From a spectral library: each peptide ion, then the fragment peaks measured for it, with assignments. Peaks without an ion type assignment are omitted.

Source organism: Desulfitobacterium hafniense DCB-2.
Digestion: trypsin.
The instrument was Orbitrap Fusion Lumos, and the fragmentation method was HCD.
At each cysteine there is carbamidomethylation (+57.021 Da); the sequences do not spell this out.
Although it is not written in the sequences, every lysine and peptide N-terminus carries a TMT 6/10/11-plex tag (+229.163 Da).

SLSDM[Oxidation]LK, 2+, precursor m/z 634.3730
peak_mz: 230.171; int: 28; label: tag ion | peak_mz: 289.208; int: 6; label: a1 | peak_mz: 317.203; int: 12; label: b1 | peak_mz: 376.277; int: 11; label: y1 | peak_mz: 402.293; int: 4; label: a2 | peak_mz: 430.288; int: 7; label: b2 | peak_mz: 489.326; int: 2; label: a3 | peak_mz: 489.362; int: 6; label: y2 | peak_mz: 517.320; int: 4; label: b3 | peak_mz: 572.399; int: 16; label: y3-64 |
peak_mz: 602.373; int: 100; label: precursor-64^2 | peak_mz: 604.353; int: 8; label: a4 | peak_mz: 614.337; int: 1; label: b4-18 | peak_mz: 632.348; int: 25; label: b4 | peak_mz: 636.397; int: 1; label: y3 | peak_mz: 687.427; int: 4; label: y4-64 | peak_mz: 715.385; int: 6; label: b5-64 | peak_mz: 774.458; int: 10; label: y5-64 | peak_mz: 779.383; int: 1; label: b5 | peak_mz: 828.470; int: 4; label: b6-64 |
peak_mz: 838.457; int: 1; label: y5 | peak_mz: 887.543; int: 5; label: y6-64
How sure: firm, 99%

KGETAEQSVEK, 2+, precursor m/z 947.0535
peak_mz: 230.171; int: 100; label: tag ion | peak_mz: 376.277; int: 47; label: y1 | peak_mz: 505.320; int: 27; label: y2 | peak_mz: 537.816; int: 4; label: b6^2 | peak_mz: 559.435; int: 13; label: a1 | peak_mz: 587.430; int: 30; label: b1 | peak_mz: 601.845; int: 5; label: b7^2 | peak_mz: 604.389; int: 9; label: y3 | peak_mz: 636.356; int: 6; label: b8-18^2 | peak_mz: 644.453; int: 7; label: b2 |
peak_mz: 645.361; int: 9; label: b8^2 | peak_mz: 691.421; int: 18; label: y4 | peak_mz: 745.500; int: 10; label: a3 | peak_mz: 759.417; int: 5; label: b10^2 | peak_mz: 773.495; int: 23; label: b3 | peak_mz: 802.454; int: 6; label: y5-17 | peak_mz: 819.480; int: 17; label: y5 | peak_mz: 846.547; int: 6; label: a4 | peak_mz: 874.544; int: 12; label: b4 | peak_mz: 938.046; int: 17; label: precursor-18^2 |
peak_mz: 1019.561; int: 10; label: y7 | peak_mz: 1046.628; int: 10; label: a6 | peak_mz: 1074.624; int: 31; label: b6 | peak_mz: 1120.608; int: 17; label: y8 | peak_mz: 1174.688; int: 8; label: a7 | peak_mz: 1202.681; int: 28; label: b7 | peak_mz: 1231.649; int: 3; label: y9-18 | peak_mz: 1249.650; int: 4; label: y9 | peak_mz: 1261.718; int: 9; label: a8 | peak_mz: 1271.703; int: 11; label: b8-18 |
peak_mz: 1288.659; int: 5; label: y10-18 | peak_mz: 1289.713; int: 22; label: b8 | peak_mz: 1306.672; int: 28; label: y10 | peak_mz: 1360.790; int: 8; label: a9 | peak_mz: 1370.773; int: 4; label: b9-18 | peak_mz: 1388.783; int: 16; label: b9 | peak_mz: 1489.827; int: 6; label: a10 | peak_mz: 1517.825; int: 23; label: b10
How sure: firm, 99%

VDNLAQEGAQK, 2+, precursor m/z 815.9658
peak_mz: 200.103; int: 2; label: int. AQ | peak_mz: 230.078; int: 6; label: int. DN | peak_mz: 230.171; int: 100; label: tag ion | peak_mz: 301.245; int: 18; label: a1 | peak_mz: 329.240; int: 18; label: b1 | peak_mz: 343.162; int: 4; label: int. DNL | peak_mz: 376.277; int: 28; label: y1 | peak_mz: 386.168; int: 3; label: int. AQEG | peak_mz: 414.199; int: 2; label: int. DNLA | peak_mz: 444.267; int: 55; label: b2 |
peak_mz: 487.310; int: 4; label: y2-17 | peak_mz: 504.336; int: 19; label: y2 | peak_mz: 530.315; int: 9; label: a3 | peak_mz: 558.310; int: 44; label: b3 | peak_mz: 575.373; int: 10; label: y3 | peak_mz: 632.395; int: 31; label: y4 | peak_mz: 643.400; int: 31; label: a4 | peak_mz: 671.395; int: 32; label: b4 | peak_mz: 714.438; int: 3; label: a5 | peak_mz: 742.431; int: 31; label: b5 |
peak_mz: 761.438; int: 17; label: y5 | peak_mz: 806.961; int: 3; label: precursor-18^2 | peak_mz: 807.451; int: 5; label: precursor-17^2 | peak_mz: 842.497; int: 5; label: a6 | peak_mz: 870.491; int: 23; label: b6 | peak_mz: 872.468; int: 7; label: y6-17 | peak_mz: 889.496; int: 15; label: y6 | peak_mz: 960.534; int: 23; label: y7 | peak_mz: 971.535; int: 4; label: a7 | peak_mz: 999.533; int: 16; label: b7 |
peak_mz: 1056.556; int: 11; label: b8 | peak_mz: 1073.617; int: 7; label: y8 | peak_mz: 1099.595; int: 5; label: a9 | peak_mz: 1127.592; int: 11; label: b9 | peak_mz: 1170.634; int: 3; label: y9-17 | peak_mz: 1187.661; int: 12; label: y9 | peak_mz: 1255.653; int: 7; label: b10 | peak_mz: 1285.665; int: 3; label: y10-17 | peak_mz: 1302.688; int: 8; label: y10
How sure: firm, 99%

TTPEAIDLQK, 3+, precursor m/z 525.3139
peak_mz: 157.134; int: 8; label: int. AI-28 | peak_mz: 185.129; int: 4; label: int. AI | peak_mz: 199.109; int: 2; label: int. TP | peak_mz: 201.124; int: 18; label: int. ID-28 | peak_mz: 227.104; int: 6; label: int. PE | peak_mz: 229.120; int: 10; label: int. ID | peak_mz: 230.171; int: 26; label: tag ion | peak_mz: 242.151; int: 2; label: int. LQ | peak_mz: 244.159; int: 6; label: y2-17^2 | peak_mz: 252.672; int: 2; label: y2^2 |
peak_mz: 298.141; int: 3; label: int. PEA | peak_mz: 300.157; int: 5; label: int. AID | peak_mz: 303.225; int: 2; label: a1 | peak_mz: 331.220; int: 10; label: b1 | peak_mz: 359.251; int: 2; label: y1-17 | peak_mz: 376.278; int: 75; label: y1 | peak_mz: 404.273; int: 5; label: a2 | peak_mz: 414.258; int: 6; label: b2-18 | peak_mz: 432.268; int: 46; label: b2 | peak_mz: 486.327; int: 6; label: y2-18 |
peak_mz: 487.311; int: 24; label: y2-17 | peak_mz: 504.337; int: 65; label: y2 | peak_mz: 529.322; int: 7; label: b3 | peak_mz: 600.396; int: 2; label: y3-17 | peak_mz: 617.422; int: 24; label: y3 | peak_mz: 630.370; int: 16; label: a4 | peak_mz: 640.354; int: 2; label: b4-18 | peak_mz: 658.365; int: 100; label: b4 | peak_mz: 701.407; int: 21; label: a5 | peak_mz: 711.391; int: 4; label: b5-18 |
peak_mz: 714.439; int: 3; label: y4-18 | peak_mz: 715.425; int: 3; label: y4-17 | peak_mz: 729.402; int: 88; label: b5 | peak_mz: 732.449; int: 37; label: y4 | peak_mz: 814.492; int: 3; label: a6 | peak_mz: 842.487; int: 5; label: b6 | peak_mz: 845.534; int: 2; label: y5 | peak_mz: 957.514; int: 34; label: b7
How sure: firm, 99%

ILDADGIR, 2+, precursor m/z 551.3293
peak_mz: 112.088; int: 2; label: imm R-17 | peak_mz: 143.119; int: 10; label: int. GI-28 | peak_mz: 158.093; int: 12; label: y1-17 | peak_mz: 159.077; int: 1; label: int. DA-28 | peak_mz: 171.114; int: 3; label: int. GI | peak_mz: 175.120; int: 39; label: y1 | peak_mz: 187.072; int: 2; label: int. DA | peak_mz: 229.120; int: 2; label: int. LD | peak_mz: 230.172; int: 42; label: tag ion | peak_mz: 244.094; int: 2; label: int. ADG |
peak_mz: 271.178; int: 4; label: y2-17 | peak_mz: 288.205; int: 2; label: y2 | peak_mz: 302.100; int: 1; label: int. DAD | peak_mz: 315.262; int: 17; label: a1 | peak_mz: 328.200; int: 7; label: y3-17 | peak_mz: 343.257; int: 21; label: b1 | peak_mz: 345.227; int: 100; label: y3 | peak_mz: 357.179; int: 1; label: int. ADGI | peak_mz: 359.122; int: 3; label: int. DADG | peak_mz: 415.185; int: 2; label: int. LDAD |
peak_mz: 428.346; int: 2; label: a2 | peak_mz: 443.228; int: 4; label: y4-17 | peak_mz: 456.342; int: 10; label: b2 | peak_mz: 460.254; int: 2; label: y4 | peak_mz: 514.265; int: 2; label: y5-17 | peak_mz: 531.292; int: 38; label: y5 | peak_mz: 542.325; int: 2; label: precursor-18^2 | peak_mz: 571.369; int: 43; label: b3 | peak_mz: 614.412; int: 1; label: a4 | peak_mz: 629.293; int: 2; label: y6-17 |
peak_mz: 642.407; int: 12; label: b4 | peak_mz: 646.320; int: 6; label: y6 | peak_mz: 757.434; int: 44; label: b5 | peak_mz: 759.404; int: 15; label: y7 | peak_mz: 814.456; int: 35; label: b6 | peak_mz: 899.545; int: 4; label: a7 | peak_mz: 927.547; int: 2; label: b7
How sure: firm, 99%